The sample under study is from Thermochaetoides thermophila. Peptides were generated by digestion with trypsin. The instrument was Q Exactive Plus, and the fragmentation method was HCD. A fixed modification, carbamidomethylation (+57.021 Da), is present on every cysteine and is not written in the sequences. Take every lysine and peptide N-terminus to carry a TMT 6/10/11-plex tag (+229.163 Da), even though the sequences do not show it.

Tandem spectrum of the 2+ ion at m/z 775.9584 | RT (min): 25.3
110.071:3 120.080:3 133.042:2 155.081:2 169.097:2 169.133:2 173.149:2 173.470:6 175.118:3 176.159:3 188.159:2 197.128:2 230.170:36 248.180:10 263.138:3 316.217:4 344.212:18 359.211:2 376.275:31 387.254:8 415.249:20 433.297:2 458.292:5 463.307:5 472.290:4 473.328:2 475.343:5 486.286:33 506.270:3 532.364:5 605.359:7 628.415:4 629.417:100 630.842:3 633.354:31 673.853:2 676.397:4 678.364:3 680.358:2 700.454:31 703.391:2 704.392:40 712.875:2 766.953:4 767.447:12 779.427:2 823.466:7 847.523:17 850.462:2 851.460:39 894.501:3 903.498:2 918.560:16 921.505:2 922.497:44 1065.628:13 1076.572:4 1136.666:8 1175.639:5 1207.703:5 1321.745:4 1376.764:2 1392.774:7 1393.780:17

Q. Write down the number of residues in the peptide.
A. It has 11 residues.

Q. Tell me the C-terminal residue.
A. K, that is, lysine.

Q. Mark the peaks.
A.
376.275  y1
475.343  y2
532.364  y3
629.417  y4
700.454  y5
847.523  y6
918.560  y7
1065.628  y8
1136.666  y9
1207.703  y10
344.212  b1
415.249  b2
486.286  b3
633.354  b4
704.392  b5
851.460  b6
922.497  b7
1076.572  b9
1175.639  b10
316.217  a1
387.254  a2
458.292  a3
605.359  a4
676.397  a5
823.466  a6
894.501  a7
766.953  parent-H2O++
767.447  parent-NH3++
155.081  int(PG)
169.097  int(AP)
120.080  imm. F
230.170  tag ion

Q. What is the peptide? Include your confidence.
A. NAAFAFAPGVK
Confidence: high, 99%
Runners-up: none in contention